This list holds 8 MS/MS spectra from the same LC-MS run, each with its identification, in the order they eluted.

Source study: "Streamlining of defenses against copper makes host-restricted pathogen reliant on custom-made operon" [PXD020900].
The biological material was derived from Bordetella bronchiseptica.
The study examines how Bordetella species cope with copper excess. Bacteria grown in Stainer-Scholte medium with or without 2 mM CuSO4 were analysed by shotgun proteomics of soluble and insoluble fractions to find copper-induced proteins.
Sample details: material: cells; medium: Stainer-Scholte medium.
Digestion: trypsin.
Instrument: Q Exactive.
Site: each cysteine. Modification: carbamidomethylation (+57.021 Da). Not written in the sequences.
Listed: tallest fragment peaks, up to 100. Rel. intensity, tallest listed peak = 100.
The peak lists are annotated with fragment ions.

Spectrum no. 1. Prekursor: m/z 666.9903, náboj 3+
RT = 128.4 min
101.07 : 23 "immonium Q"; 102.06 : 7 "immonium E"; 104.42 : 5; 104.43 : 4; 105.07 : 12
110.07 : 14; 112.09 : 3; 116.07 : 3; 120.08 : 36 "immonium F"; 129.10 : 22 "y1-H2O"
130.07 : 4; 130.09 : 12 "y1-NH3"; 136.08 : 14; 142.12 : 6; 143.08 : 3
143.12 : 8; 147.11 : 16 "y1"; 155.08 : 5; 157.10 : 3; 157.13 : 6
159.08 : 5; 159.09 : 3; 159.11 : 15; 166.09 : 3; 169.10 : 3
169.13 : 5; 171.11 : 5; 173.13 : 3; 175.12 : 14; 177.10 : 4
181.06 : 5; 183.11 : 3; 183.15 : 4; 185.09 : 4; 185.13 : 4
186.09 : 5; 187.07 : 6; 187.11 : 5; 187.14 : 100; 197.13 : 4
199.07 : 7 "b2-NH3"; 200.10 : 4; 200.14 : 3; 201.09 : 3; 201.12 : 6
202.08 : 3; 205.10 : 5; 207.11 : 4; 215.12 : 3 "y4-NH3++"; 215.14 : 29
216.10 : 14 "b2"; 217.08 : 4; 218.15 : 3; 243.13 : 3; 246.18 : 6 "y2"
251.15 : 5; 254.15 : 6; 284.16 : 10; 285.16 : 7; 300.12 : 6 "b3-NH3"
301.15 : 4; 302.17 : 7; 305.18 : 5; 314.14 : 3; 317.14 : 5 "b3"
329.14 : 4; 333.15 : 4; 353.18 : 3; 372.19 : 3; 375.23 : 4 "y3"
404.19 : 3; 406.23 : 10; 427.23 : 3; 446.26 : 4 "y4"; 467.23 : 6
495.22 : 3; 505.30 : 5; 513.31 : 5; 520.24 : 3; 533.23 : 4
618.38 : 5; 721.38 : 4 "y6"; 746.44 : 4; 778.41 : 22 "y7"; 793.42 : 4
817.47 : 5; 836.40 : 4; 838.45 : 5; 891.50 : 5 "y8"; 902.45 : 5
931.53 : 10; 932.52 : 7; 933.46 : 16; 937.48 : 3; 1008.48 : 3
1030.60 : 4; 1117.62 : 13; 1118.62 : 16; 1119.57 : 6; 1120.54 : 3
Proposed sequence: SQTTTNSASETLGFQAEVK - almost certain
Likely interfering peptide: TISVNAQLVTSAK/2 at m/z 666.38, with b2 215.14, y2 218.15, b3 302.17, y3 305.18, y4 406.23, y5 505.30, y6 618.38, y7 746.44, y11 1117.62

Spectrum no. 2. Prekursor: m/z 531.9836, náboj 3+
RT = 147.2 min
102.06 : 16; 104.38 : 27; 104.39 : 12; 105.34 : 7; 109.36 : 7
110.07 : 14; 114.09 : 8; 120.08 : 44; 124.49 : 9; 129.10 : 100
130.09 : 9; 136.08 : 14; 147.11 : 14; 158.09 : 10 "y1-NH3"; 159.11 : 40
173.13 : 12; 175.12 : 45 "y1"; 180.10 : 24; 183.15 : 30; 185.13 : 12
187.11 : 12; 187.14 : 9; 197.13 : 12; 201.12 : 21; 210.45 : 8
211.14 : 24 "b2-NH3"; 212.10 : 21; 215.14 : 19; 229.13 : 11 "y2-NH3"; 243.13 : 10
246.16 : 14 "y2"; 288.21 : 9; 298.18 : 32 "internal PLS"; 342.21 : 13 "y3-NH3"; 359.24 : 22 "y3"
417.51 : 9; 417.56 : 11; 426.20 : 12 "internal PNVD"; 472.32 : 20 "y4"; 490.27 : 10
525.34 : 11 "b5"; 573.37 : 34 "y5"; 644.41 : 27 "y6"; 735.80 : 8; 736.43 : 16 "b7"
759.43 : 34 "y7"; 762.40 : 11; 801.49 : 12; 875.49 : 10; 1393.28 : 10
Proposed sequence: KVPLSPNVDATILAR - almost certain

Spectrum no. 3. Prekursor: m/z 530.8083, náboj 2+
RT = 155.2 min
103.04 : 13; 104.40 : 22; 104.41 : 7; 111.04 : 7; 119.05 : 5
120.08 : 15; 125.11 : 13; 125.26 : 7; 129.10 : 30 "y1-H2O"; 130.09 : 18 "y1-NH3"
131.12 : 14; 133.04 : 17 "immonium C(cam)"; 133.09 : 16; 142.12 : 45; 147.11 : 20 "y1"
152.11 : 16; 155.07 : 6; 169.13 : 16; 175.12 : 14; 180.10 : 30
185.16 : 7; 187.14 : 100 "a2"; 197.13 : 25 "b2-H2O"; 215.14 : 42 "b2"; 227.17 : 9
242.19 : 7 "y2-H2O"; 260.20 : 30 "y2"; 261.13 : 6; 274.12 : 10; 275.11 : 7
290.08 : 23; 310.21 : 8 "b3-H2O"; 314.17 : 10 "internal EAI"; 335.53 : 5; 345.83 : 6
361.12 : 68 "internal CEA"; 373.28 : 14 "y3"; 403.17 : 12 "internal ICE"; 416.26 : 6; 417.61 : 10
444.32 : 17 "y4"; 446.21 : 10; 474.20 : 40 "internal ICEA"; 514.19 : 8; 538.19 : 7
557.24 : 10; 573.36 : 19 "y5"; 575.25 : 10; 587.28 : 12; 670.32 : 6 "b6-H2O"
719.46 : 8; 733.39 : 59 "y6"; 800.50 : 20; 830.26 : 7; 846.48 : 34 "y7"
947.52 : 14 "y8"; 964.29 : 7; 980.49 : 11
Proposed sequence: LTICEAILK - almost certain

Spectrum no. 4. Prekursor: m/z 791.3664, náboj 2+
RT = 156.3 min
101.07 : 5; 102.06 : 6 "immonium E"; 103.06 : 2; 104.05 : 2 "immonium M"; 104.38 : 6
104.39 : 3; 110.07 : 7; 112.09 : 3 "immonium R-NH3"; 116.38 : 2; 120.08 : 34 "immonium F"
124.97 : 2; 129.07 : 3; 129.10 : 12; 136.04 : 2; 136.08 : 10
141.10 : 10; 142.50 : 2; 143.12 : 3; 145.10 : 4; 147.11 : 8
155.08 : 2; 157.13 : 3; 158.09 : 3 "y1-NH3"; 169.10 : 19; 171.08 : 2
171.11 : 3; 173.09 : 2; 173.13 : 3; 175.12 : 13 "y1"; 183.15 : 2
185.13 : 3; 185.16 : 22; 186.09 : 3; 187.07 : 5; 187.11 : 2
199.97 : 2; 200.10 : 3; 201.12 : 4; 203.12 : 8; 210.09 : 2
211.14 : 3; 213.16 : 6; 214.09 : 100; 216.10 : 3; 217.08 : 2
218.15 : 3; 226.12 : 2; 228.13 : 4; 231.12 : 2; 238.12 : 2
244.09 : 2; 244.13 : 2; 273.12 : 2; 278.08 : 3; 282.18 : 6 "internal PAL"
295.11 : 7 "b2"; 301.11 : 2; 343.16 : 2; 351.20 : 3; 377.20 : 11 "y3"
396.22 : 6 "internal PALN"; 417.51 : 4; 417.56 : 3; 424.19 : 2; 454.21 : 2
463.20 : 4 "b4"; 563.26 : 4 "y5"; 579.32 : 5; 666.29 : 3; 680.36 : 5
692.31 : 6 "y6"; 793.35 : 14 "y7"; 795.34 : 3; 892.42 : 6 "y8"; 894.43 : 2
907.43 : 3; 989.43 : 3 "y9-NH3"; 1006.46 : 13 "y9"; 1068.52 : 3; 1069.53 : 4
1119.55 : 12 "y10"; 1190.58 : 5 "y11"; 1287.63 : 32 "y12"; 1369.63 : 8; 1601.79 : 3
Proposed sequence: FM[+15.9949]PALNVTEADMAR - highly likely

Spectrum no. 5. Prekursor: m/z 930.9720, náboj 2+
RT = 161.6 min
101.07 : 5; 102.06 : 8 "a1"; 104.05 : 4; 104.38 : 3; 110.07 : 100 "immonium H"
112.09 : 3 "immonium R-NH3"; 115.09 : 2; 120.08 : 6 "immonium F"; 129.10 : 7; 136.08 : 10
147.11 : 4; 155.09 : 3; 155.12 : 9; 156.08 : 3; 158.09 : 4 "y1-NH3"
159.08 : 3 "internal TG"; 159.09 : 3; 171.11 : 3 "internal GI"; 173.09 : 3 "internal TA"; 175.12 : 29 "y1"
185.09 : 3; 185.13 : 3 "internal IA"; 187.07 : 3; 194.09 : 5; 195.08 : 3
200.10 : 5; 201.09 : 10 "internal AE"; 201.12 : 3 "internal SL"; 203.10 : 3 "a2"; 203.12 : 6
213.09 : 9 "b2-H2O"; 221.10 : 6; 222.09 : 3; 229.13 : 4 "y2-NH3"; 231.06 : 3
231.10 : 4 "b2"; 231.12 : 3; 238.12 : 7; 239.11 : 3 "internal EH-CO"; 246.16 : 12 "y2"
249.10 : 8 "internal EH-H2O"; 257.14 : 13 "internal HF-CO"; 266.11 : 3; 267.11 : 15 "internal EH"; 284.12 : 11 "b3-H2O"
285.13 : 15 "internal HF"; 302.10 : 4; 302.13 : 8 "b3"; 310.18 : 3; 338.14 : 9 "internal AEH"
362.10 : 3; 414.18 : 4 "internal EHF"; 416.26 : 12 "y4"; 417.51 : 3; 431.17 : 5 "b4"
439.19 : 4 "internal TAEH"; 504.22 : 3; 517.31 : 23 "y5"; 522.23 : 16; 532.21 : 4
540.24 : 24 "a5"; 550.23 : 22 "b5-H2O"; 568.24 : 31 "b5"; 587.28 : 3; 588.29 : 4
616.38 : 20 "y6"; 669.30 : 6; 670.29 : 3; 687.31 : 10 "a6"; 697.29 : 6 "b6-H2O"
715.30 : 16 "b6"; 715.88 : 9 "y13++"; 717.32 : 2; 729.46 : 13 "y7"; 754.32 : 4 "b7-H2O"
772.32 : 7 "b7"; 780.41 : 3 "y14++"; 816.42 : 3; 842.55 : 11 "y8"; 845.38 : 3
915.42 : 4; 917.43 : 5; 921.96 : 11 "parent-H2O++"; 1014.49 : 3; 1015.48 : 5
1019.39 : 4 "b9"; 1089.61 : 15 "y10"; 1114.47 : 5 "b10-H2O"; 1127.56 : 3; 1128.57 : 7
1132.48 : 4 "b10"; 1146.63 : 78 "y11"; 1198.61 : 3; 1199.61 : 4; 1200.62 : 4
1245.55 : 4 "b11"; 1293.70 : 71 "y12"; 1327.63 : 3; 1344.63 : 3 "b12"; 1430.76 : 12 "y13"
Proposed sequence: ETAEHFGCSLIVTGIAR - almost certain
Likely interfering peptide: VMDDAQAIVAQEGGYYK/2 at m/z 929.44, with y1 147.11, b2 231.12, b5 532.21, y5 587.28, y8 915.42, b10 1014.49, y11 1198.61

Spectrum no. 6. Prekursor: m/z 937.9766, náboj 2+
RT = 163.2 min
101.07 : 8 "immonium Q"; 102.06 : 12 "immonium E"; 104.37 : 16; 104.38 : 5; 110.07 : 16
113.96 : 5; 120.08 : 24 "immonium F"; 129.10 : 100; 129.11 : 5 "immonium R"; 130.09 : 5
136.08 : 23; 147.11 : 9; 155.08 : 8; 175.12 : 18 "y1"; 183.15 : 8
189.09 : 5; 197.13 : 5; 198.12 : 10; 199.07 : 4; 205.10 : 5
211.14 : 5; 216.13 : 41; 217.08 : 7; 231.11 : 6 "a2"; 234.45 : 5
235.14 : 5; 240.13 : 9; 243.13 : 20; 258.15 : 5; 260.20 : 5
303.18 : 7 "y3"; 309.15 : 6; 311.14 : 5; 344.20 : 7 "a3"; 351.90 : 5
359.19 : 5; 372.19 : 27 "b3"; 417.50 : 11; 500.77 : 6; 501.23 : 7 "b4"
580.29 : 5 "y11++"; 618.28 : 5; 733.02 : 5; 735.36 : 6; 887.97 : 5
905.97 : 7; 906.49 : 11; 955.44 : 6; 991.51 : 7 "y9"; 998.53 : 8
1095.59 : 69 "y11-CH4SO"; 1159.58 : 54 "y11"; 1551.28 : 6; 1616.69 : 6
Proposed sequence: [-17.0265]-QFLESKPANNVLM[+15.9949]TGAR - highly likely

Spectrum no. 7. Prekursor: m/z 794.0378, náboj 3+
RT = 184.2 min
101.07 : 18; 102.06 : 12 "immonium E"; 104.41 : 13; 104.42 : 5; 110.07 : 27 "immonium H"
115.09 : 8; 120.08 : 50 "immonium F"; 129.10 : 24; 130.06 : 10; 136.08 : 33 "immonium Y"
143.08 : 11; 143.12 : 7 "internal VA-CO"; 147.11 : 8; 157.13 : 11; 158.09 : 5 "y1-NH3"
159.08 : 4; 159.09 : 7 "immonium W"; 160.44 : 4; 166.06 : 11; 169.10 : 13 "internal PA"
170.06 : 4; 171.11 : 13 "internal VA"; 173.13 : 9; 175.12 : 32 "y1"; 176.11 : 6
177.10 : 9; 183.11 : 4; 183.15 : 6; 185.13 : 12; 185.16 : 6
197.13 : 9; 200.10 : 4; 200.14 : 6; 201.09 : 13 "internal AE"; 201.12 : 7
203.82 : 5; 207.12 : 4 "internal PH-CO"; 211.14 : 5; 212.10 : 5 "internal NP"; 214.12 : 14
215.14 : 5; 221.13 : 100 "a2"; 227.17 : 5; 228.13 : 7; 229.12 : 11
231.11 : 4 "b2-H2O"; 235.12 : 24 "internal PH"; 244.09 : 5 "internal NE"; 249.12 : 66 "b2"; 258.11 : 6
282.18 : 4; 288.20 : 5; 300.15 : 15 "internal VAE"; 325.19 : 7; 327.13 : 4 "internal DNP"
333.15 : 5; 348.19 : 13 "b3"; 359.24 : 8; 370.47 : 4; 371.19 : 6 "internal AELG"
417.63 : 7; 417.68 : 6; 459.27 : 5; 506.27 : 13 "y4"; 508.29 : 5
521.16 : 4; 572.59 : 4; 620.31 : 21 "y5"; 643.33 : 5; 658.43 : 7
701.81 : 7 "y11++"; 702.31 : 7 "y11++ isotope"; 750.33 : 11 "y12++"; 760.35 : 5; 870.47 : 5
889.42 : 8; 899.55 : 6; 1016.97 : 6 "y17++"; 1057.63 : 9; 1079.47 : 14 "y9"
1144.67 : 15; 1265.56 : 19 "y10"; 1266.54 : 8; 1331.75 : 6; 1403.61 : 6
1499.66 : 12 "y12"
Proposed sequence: TFVAELGYPHWNETDNPAYR - highly likely

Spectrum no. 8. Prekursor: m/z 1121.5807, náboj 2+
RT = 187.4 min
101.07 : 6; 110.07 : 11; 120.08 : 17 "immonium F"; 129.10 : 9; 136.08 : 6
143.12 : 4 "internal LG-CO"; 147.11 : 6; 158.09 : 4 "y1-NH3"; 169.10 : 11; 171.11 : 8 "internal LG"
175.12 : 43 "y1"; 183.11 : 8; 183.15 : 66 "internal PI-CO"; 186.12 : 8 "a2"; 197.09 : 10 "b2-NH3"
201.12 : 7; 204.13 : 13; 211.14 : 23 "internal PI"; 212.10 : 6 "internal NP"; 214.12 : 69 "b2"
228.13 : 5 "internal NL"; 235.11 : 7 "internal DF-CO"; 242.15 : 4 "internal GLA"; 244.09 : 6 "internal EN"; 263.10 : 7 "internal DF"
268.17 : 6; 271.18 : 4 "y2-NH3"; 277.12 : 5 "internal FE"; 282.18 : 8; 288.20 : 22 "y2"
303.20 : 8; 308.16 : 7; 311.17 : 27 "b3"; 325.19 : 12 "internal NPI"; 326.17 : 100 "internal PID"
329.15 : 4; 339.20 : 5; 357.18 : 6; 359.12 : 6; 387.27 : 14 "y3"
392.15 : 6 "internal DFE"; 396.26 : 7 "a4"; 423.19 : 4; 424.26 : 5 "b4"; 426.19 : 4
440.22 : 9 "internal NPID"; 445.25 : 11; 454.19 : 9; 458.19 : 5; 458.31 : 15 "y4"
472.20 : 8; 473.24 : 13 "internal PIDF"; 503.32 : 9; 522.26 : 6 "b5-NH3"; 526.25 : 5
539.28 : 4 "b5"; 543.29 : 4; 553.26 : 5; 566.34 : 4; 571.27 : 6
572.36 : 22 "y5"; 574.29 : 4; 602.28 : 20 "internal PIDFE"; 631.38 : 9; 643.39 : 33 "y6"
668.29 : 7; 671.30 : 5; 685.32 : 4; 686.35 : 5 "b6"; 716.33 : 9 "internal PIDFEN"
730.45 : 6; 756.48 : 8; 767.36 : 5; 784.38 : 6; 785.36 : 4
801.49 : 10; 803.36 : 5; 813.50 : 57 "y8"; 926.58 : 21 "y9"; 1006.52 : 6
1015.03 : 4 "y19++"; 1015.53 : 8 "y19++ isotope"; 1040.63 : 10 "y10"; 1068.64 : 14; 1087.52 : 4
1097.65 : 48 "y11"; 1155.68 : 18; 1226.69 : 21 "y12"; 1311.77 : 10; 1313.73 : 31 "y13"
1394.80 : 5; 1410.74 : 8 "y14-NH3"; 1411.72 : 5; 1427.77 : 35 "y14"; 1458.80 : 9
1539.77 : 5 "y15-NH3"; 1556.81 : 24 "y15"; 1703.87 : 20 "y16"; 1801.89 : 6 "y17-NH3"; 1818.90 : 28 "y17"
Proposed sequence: VNPIDFENSEGNLGLANAVLR - almost certain